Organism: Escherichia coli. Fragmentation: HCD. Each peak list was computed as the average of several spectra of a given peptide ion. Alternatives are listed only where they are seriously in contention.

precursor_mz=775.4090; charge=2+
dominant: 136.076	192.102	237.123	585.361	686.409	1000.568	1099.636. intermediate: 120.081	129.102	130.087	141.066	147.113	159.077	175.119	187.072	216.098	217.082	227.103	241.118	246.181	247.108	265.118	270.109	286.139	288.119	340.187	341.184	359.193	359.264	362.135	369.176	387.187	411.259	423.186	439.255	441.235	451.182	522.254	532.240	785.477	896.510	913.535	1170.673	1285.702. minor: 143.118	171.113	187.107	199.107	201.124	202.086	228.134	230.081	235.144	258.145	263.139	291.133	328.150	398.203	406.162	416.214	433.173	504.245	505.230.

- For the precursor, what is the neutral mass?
  The calculation (m/z − 1.00728) × 2 returns 1548.803 Da.

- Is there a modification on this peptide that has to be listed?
  Yes. To be listed: deamidation on N3.

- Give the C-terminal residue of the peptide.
  Lysine, K.

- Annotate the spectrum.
  147.113 = y1 +K; 246.181 = y2 +V; 359.264 = y3 +L; 585.361 = y5 +PE; 686.409 = y6 +T; 785.477 = y7 +V; 913.535 = y8 +Q; 1000.568 = y9 +S; 1099.636 = y10 +V; 1170.673 = y11 +A; 1285.702 = y12 +N[Deamidated]; 265.118 = b2 +YT; 451.182 = b4 +N[Deamidated]A; 129.102 = y1-H2O; 130.087 = y1-NH3; 896.510 = y8-NH3; 247.108 = b2-H2O; 362.135 = b3-H2O; 433.173 = b4-H2O; 532.240 = b5-H2O; 237.123 = a2; 423.186 = a4; 143.118 = int(AV-CO); 159.077 = int(N[Deamidated]A-CO); 171.113 = int(AV); 187.072 = int(N[Deamidated]A); 187.107 = int(VS); 199.107 = int(TP); 201.124 = int(VT); 216.098 = int(SQ); 217.082 = int(TN[Deamidated]); 227.103 = int(PE); 228.134 = int(QV); 258.145 = int(AVS); 270.109 = int(TN[Deamidated]A-H2O); 286.139 = int(N[Deamidated]AV); 288.119 = int(TN[Deamidated]A); 328.150 = int(TPE); 340.187 = int(PEL); 387.187 = int(TN[Deamidated]AV); 416.214 = int(SQVT); 439.255 = int(PELV); 441.235 = int(TPEL); 136.076 = Imm-Y; 341.184 = int(PEL) M+1

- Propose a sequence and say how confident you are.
  YTN[Deamidated]AVSQVTPELVK
Assignment confidence: 99%

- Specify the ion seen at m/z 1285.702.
  The identity of the m/z 1285.702 peak is y12: the last 12 residues (NAVSQVTPELVK), charge 1+.

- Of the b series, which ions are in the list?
  b2 and b4.